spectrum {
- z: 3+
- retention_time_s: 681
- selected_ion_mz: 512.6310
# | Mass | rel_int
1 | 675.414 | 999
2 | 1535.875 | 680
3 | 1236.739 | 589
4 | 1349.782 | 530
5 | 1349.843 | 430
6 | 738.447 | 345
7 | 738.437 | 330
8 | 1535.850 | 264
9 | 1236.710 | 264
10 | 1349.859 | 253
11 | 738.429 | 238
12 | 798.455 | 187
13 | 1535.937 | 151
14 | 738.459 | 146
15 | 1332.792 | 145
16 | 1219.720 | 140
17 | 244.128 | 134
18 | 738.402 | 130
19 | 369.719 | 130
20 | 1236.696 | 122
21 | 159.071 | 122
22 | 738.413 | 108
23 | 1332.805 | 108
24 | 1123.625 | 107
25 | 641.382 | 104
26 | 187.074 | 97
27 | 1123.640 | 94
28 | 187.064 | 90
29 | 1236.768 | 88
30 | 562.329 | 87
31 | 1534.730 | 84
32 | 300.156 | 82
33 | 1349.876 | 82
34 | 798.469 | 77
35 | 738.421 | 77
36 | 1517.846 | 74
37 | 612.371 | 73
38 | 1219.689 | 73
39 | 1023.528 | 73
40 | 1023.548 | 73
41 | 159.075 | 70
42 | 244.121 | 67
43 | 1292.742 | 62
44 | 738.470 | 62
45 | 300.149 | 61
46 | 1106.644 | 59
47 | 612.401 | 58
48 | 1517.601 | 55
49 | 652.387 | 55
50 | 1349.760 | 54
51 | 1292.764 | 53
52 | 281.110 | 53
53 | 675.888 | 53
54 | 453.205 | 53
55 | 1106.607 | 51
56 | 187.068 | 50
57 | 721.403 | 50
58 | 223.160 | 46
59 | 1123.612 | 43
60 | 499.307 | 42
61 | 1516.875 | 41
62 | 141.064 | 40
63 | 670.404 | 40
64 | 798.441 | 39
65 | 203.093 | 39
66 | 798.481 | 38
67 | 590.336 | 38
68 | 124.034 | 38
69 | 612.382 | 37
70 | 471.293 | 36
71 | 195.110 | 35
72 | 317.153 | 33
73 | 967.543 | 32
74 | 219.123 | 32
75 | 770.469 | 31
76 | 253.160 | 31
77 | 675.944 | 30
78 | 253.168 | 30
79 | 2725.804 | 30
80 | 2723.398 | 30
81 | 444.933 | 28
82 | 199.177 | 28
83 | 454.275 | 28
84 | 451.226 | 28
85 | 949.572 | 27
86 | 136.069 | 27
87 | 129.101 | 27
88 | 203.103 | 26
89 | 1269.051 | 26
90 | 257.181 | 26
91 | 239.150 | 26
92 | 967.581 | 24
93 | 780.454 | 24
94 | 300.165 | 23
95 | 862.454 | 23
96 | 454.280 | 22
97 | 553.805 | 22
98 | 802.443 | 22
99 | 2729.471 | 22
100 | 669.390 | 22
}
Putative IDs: {"GELIRTQPQRLPQ": "99%"}
Mods: none | Formula: C66H114N22O20 | Precursor mass error: +8.6 ppm | Bond coverage: 10 of 12 | Taxon: Homo sapiens
Peak labels:
- 244.128: y2
- 641.382: y5
- 738.429: y6
- 369.719: y6^2
- 967.543: y8
- 1123.640: y9
- 562.329: y9^2
- 1236.710: y10
- 1349.782: y11
- 675.414: y11^2
- 187.074: b2
- 300.156: b3
- 670.404: b6
- 798.441: b7
- 1023.548: b9
- 590.336: b10^2
- 1292.742: b11
- 721.403: y6-NH3
- 1106.607: y9-NH3
- 553.805: y9-NH3^2
- 1219.689: y10-NH3
- 1332.792: y11-NH3
- 652.387: b6-H2O
- 780.454: b7-H2O
- 159.075: a2
- 1535.875: prec
- 499.307: internal IRTQ

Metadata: The origin of the sample is Homo sapiens. The sample: run type: fraction series; strain: IHW09061; material: HLA-homozygous B lymphoblastoid cells; medium: RPMI with 15% fetal bovine serum and sodium pyruvate; extract: HLA-DQ-bound peptides (SPVL3 antibody affinity eluate); fraction: RP-HPLC fraction 18. Measurement was carried out with no protease digestion. MS/MS acquired on TripleTOF 5600.